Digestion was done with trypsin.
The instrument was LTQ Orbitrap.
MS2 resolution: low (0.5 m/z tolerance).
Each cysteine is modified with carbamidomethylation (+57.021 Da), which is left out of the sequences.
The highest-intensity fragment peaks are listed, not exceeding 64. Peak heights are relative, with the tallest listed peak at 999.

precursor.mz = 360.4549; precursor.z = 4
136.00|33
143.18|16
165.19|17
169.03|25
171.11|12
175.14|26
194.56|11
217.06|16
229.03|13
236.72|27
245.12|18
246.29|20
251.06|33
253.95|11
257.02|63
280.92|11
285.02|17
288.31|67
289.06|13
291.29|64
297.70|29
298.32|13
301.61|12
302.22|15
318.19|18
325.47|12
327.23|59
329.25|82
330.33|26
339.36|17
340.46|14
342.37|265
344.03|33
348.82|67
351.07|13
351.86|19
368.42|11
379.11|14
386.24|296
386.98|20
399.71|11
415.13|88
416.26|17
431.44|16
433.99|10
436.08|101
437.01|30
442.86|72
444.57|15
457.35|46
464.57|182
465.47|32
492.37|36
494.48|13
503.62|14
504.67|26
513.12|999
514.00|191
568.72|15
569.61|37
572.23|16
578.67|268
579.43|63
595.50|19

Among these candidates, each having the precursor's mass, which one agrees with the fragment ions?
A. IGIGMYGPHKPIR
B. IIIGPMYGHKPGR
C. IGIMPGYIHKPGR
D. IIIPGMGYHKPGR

Best fit: C

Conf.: near certain, 99%
Fragment ions: imm Y (136.00), y_1 (175.14), y_3 (329.25), y_9(3+) (342.37), y_10(3+) (386.24), b_4 (415.13), b_4 13C (416.26), y_7(2+) (436.08), y_4 (457.35), y_8(2+) (464.57), y_9(2+) (513.12), y_10(2+) (578.67)